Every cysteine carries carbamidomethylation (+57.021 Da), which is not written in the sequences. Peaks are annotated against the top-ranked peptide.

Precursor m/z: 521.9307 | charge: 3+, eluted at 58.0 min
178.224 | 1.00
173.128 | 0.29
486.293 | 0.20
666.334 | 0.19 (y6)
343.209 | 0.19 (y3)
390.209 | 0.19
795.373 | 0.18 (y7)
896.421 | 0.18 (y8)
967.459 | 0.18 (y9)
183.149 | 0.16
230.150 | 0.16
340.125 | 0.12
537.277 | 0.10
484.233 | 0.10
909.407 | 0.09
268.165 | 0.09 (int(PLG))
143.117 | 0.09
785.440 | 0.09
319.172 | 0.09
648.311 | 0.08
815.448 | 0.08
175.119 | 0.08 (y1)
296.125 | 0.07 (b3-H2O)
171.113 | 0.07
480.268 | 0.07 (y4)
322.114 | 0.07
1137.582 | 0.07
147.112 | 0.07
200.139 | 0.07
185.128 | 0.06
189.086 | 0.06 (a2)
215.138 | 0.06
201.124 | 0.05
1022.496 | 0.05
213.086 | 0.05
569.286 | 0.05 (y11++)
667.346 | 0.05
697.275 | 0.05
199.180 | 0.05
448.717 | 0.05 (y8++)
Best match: ESPLGLATES[Formyl]AHPAR
Est. probability: 90%
Formula: C66H106N20O24 | Monoisotopic mass: 1562.7689 Da | Intensity explained: 28% | Backbone bonds with an ion: 8 of 14 | Observed mass: 1562.770 Da | Order taken from the database: E1-L4, G5-L6, S10-A11, P13-A14

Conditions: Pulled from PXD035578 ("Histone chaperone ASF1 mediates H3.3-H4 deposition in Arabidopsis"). The sample derives from Arabidopsis thaliana. Conditions of this sample: strain: Col-0; method: IP-MS, 140 min gradient, Orbitrap. Peptides were generated by digestion with trypsin. The spectra were recorded with HCD fragmentation.